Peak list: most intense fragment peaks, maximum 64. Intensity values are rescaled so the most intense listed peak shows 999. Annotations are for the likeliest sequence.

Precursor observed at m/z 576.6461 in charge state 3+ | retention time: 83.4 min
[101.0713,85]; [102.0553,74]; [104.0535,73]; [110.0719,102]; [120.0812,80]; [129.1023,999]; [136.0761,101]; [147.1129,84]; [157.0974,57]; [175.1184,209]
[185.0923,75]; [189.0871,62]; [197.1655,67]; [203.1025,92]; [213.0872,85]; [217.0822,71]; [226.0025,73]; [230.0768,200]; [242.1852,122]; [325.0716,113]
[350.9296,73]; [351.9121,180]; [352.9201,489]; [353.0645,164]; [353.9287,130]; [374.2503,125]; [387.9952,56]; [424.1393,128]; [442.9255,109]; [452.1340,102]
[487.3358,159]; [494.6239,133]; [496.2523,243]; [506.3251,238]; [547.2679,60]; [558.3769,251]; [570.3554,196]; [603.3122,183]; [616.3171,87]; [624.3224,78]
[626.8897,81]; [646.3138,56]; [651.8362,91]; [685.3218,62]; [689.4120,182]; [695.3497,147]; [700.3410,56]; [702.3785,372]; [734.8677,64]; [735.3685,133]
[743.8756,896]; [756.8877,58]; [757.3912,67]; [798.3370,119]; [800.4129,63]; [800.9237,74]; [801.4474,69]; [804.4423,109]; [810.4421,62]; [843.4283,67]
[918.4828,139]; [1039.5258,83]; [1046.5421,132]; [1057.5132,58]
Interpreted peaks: 743.8756: y15²⁺; 558.3769: y5; 496.2523: y15³⁺; 175.1184: y1; 689.4120: y6; 487.3358: y4; 695.3497: y14²⁺; 918.4828: y8; 735.3685: y15-NH3²⁺; 1046.5421: y10; 374.2503: y3; 242.1852: b2; 804.4423: y7; 651.8362: y13²⁺; 616.3171: y12²⁺; 101.0713: immonium Q; 1039.5258: b11; 104.0535: immonium M; 734.8677: y15-H2O²⁺; 800.4129: y16²⁺; 810.4421: b9
Possible peptides:
#1 KLPSAGQGANDMALAKR (0.99)
Mods: none; Cleavages seen: 13 of 16; From protein: Cytospin-A (SPECC1L, Q69YQ0); Residues: 137-153; Order not fixed by the main ion series: G6-Q7, G8-A9, A15-K16

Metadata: The sample under study is from Homo sapiens. The sample: strain: HCC1143; material: cells; extract: HLA class I bound peptides (immunoprecipitation); method: Q Exactive. Precursors were fragmented using HCD.